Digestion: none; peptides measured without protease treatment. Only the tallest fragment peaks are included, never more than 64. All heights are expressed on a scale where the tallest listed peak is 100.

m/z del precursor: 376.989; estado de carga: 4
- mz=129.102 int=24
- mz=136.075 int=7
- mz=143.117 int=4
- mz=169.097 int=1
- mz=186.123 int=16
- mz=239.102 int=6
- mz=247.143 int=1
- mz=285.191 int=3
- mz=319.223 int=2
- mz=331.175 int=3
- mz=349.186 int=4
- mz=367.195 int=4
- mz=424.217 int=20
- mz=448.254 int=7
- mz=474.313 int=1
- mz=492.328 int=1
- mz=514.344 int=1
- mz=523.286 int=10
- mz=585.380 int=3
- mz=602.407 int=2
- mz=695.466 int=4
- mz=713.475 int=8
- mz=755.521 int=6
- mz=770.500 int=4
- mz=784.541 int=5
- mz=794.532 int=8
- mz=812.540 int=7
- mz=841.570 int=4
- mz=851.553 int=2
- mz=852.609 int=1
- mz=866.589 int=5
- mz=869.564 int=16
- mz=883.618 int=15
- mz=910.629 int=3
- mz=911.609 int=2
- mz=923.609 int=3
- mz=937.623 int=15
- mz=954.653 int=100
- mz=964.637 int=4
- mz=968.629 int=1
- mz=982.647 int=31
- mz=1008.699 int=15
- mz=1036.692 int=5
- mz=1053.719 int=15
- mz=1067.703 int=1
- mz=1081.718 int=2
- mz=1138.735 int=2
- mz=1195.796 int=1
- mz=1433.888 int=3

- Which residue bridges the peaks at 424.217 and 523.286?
  The residue matching the gap of 99.069 is valine (V), residue mass 99.068.

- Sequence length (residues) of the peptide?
  Peptide length = 14 residues.

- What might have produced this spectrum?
  AKRTKKVGIVGKYG
Conf.: 0.99
Competing matches: none found

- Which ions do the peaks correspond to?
  954.653  a9
982.647  b9
424.217  y4
869.564  b8
1053.719  a10
523.286  y5
794.532  b7-18
713.475  b6
136.075  Imm-Y
812.540  b7
448.254  int. VGKY
239.102  y2
349.186  y3-18
964.637  b9-18
695.466  b6-18
367.195  y3
841.570  a8
585.380  b5
1433.888  y13
285.191  int. KVG
851.553  b8-18
1081.718  b10
1138.735  b11
514.344  int. KRTK

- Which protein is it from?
  Large ribosomal subunit protein eL43 (RPL37A, Q3MIC0), residues 2 to 15 (not unique: other genes encoding it, 1).

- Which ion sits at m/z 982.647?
  What appears at m/z 982.647 is b9, namely the first 9 residues (AKRTKKVGI), charge 1+.